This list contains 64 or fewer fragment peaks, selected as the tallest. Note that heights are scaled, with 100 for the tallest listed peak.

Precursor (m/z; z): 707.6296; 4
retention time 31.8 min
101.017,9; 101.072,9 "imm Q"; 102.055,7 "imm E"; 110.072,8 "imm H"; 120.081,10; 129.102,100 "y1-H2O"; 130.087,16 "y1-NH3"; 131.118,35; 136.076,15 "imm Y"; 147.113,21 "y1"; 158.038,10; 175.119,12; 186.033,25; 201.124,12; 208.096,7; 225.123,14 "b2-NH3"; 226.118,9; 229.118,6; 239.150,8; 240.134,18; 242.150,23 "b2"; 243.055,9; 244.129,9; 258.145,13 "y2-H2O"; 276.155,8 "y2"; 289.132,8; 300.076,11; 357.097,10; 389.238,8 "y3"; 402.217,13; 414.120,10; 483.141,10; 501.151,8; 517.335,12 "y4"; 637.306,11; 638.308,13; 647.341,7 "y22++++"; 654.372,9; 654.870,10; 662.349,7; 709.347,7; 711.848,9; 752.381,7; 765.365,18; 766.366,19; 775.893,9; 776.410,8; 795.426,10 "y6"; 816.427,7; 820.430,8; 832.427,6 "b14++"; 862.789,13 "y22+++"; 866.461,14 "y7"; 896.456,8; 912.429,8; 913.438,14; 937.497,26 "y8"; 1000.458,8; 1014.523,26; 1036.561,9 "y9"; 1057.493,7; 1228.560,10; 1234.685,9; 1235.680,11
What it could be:
* LQKDLEGLSQRHEEKVAAYDKLEK	highly likely, 90%
Chemical formula: C123H203N35O41
Calculated monoisotopic mass: 2826.4876 Da
Protein match: Myosin-9 (MYH9, P35579)
Protein positions: 1390-1413
Protein's organism: Homo sapiens
Precursor neutral mass: 2826.489 Da
Residues the ladder does not order: L1-Q2, K3-E14, Y19-D20

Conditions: The sample was prepared from Homo sapiens. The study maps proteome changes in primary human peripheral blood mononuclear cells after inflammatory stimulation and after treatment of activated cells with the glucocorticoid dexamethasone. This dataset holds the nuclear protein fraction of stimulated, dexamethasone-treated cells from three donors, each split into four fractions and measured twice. The sample: material: peripheral blood mononuclear cells; treatment: inflammatory stimulation plus dexamethasone; extract: nuclear proteins; method: Q Exactive LC-MS/MS. The protein sample was treated with trypsin for digestion. How were the ions fragmented? By HCD.